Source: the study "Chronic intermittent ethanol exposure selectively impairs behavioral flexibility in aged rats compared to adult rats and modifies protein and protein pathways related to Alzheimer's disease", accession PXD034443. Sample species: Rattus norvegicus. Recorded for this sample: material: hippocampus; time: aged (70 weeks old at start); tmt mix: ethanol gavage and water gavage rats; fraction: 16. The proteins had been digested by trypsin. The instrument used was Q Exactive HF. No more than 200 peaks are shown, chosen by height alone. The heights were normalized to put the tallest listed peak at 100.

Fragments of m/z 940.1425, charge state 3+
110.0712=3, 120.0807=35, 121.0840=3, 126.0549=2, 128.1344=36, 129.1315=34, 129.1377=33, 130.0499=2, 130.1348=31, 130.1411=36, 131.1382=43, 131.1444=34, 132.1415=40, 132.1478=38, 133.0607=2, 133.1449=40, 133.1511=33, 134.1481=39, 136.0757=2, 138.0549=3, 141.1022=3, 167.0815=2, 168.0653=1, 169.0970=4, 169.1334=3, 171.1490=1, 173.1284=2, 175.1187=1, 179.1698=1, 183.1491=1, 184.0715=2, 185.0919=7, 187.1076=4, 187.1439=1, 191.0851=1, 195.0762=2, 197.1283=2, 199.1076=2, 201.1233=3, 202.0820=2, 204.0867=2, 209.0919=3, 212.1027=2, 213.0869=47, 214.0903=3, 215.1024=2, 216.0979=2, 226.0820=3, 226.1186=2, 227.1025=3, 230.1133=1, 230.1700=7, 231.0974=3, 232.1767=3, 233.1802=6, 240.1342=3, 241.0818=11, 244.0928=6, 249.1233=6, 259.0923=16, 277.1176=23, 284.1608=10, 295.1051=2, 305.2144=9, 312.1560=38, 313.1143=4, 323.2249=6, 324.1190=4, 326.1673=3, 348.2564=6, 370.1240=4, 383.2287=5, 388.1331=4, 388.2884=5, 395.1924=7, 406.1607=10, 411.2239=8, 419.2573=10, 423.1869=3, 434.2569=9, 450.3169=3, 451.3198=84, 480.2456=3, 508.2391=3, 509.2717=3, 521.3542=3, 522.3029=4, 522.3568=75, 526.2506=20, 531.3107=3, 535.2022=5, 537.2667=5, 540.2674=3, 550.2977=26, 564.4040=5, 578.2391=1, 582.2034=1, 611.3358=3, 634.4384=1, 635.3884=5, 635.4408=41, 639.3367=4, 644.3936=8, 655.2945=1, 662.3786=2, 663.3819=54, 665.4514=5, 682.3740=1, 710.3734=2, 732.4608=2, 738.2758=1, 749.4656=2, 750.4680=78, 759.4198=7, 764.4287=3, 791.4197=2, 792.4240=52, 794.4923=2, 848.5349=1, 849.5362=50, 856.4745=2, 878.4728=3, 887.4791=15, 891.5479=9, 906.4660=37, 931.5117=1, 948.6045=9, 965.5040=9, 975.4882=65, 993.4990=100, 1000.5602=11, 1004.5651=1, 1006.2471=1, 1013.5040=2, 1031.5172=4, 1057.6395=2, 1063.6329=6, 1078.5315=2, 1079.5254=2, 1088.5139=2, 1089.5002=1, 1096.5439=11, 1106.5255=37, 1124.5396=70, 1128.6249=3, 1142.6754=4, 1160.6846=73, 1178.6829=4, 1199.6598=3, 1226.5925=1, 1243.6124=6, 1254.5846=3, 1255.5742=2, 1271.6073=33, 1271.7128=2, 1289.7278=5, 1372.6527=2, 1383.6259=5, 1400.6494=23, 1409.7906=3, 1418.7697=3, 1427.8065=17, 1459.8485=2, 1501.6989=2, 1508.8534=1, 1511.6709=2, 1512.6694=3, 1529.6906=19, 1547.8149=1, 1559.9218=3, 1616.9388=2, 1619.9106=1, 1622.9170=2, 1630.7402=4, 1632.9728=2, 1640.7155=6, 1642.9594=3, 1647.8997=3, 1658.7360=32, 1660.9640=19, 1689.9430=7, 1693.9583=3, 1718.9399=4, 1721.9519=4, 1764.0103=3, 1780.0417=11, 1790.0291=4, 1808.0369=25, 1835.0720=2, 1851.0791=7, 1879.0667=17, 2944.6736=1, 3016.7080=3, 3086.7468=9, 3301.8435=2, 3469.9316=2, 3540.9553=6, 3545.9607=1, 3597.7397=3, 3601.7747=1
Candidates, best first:
* [TMTpro]-NMIENSMFEEEPDVVDLAK[TMTpro] - 99%
Modifications: a TMTpro tag on the N-terminus and a TMTpro tag on K19; Monoisotopic mass: 2817.4062 Da; Explained intensity: 80%; Cleavages seen: 18 of 18; Order not fixed by the main ion series: none
Marked peaks: y1 at 451.3198, y2 at 522.3568, y3 at 635.4408, y4 at 750.4680, y5 at 849.5362, y6 at 948.6045, y7 at 1063.6329, y8 at 1160.6846, y9 at 1289.7278, y10 at 1418.7697, y11 at 1547.8149, y16++ at 1078.5315, b1 at 419.2573, b2 at 550.2977, b3 at 663.3819, b4 at 792.4240, b5 at 906.4660, b6 at 993.4990, b7 at 1124.5396, b8 at 1271.6073, b9 at 1400.6494, b10 at 1529.6906, b11 at 1658.7360, y4-H2O at 732.4608, y8-H2O at 1142.6754, y9-H2O at 1271.7128, b6-H2O at 975.4882, b7-H2O at 1106.5255, b8-NH3 at 1254.5846, b9-NH3 at 1383.6259, b10-H2O at 1511.6709, b10-NH3 at 1512.6694, b11-H2O at 1640.7155, a2 at 522.3029, a3 at 635.3884, a4 at 764.4287, a5 at 878.4728, a6 at 965.5040, a7 at 1096.5439, a8 at 1243.6124, a9 at 1372.6527, a10 at 1501.6989, a11 at 1630.7402, int NS-H2O at 184.0715, int PD-CO at 185.0919, int DV-CO at 187.1076, int EP-CO at 199.1076, int NS at 202.0820, int EP-H2O at 209.0919, int PD at 213.0869, int DV at 215.1024, int EN-CO at 216.0979, int EN-H2O at 226.0820, int EP at 227.1025, int EE-CO at 231.0974, int EE-H2O at 241.0818, int EN at 244.0928, int FE-CO at 249.1233, int EE at 259.0923, int FE at 277.1176, int PDV at 312.1560, int EEE-H2O at 370.1240, int EEE at 388.1331, int FEE at 406.1607, int PDVV at 411.2239, int PDVVD at 526.2506, int FEEE at 535.2022, int PDVVDL at 639.3367, Imm-F at 120.0807, tag ion at 305.2144, reporter ion at 128.1344, reporter ion at 129.1315, reporter ion at 129.1377, reporter ion at 130.1348, reporter ion at 130.1411, reporter ion at 131.1382, reporter ion at 131.1444, reporter ion at 132.1415, reporter ion at 132.1478, reporter ion at 133.1449, reporter ion at 133.1511, reporter ion at 134.1481, Imm-F M+1 at 121.0840, int PD M+1 at 214.0903